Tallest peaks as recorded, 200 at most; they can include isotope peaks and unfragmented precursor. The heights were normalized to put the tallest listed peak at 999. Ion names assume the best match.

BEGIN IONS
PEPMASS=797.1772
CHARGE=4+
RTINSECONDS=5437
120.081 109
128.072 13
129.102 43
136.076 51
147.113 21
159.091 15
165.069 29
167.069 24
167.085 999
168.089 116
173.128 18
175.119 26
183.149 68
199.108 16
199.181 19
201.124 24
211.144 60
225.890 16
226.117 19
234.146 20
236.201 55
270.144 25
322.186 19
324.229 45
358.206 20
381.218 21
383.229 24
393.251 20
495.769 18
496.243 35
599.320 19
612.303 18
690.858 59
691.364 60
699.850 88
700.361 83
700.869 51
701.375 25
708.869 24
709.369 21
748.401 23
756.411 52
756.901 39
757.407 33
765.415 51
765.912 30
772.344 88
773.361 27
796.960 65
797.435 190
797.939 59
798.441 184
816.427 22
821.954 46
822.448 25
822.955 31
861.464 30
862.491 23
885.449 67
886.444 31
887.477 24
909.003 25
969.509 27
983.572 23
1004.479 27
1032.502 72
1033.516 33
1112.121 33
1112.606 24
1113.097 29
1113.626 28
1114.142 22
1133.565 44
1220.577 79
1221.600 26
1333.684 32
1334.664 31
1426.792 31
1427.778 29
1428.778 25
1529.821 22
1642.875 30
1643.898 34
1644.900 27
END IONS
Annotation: 147.11 (y1), 234.15 (y2), 381.22 (y3), 496.24 (y4), 772.34 (y6), 885.45 (y7), 1032.50 (y8), 1133.57 (y9), 1220.58 (y10), 1333.68 (y11), 199.11 (b2), 270.14 (b3), 383.23 (b4), 708.87 (b13(2+)), 1529.82 (b14), 765.42 (b14(2+)), 1642.88 (b15), 821.95 (b15(2+)), 983.57 (b18(2+)), 129.10 (y1-18), 699.85 (b13-18(2+)), 756.41 (b14-18(2+)), 861.46 (b16-18(2+)), 324.23 (LIP internal), 120.08 (imm F), 136.08 (imm Y), 709.37 (b13(2+) iso1), 765.91 (b14(2+) iso1), 822.45 (b15(2+) iso1), 822.96 (b15(2+) iso2)
Proposed sequence: TPAIIYSVHTMTTLIPILSTFLFEDFSK, almost certain, 99%
Molecular formula: C151H233N31O42S; Monoisotopic mass: 3184.6770 Da; Intensity explained: 29%; Backbone bonds with an ion: 16 of 27; Source protein: Sigma intracellular receptor 2 (TMEM97, Q5BJF2); Position in protein: 98-125; Organism: Homo sapiens

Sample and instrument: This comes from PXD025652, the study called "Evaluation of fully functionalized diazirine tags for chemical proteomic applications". The biological source of the sample is Homo sapiens. Peptides were generated by digestion with trypsin. Mass spectrometer Orbitrap Fusion Lumos, fragmentation HCD.